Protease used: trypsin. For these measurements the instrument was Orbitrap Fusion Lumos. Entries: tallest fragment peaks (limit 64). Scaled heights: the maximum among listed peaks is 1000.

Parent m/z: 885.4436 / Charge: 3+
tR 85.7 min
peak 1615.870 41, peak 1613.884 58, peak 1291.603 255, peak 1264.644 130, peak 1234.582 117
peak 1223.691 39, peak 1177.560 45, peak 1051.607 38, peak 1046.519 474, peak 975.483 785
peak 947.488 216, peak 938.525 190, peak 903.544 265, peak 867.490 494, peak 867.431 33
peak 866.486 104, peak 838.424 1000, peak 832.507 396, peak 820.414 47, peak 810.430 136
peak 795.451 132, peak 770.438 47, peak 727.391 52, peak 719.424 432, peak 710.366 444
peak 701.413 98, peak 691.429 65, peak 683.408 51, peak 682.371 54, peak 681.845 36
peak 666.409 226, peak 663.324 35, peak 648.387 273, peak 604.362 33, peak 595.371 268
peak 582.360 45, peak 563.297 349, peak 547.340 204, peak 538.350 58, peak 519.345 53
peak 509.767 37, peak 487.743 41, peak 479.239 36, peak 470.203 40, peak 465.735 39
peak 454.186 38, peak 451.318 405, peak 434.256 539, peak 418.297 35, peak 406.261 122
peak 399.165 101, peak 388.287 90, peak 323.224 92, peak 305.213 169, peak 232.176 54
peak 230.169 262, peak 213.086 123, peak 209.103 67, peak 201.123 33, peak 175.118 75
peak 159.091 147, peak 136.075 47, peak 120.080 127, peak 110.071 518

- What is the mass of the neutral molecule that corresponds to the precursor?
  From (m/z − 1.00728) × 3 we get 2653.309 Da.

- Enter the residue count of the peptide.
  Residue count: 19.

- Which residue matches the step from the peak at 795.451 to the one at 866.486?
  The spacing comes out at 71.035. That corresponds to alanine (A), residue mass 71.037.

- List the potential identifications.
  (+304.21)-EEFQHAMGGVPDWAEAGSK(+304.21)
Match probability: 99%

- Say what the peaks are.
    110.071 Imm-H
  120.080 Imm-F
  159.091 Imm-W
  209.103 internal HA
  213.086 internal PD
  305.213 intact tag
  399.165 internal PDW
  406.261 a1
  434.256 b1
  451.318 y1
  470.203 internal PDWA
  479.239 b5-H2O++
  538.350 y2
  563.297 b2
  595.371 y3
  666.409 y4
  710.366 b3
  795.451 y5
  810.430 a4
  820.414 b4-H2O
  838.424 b4
  866.486 y6
  947.488 a5
  975.483 b5
  1046.519 b6
  1177.560 b7
  1234.582 b8
  1264.644 y9
  1291.603 b9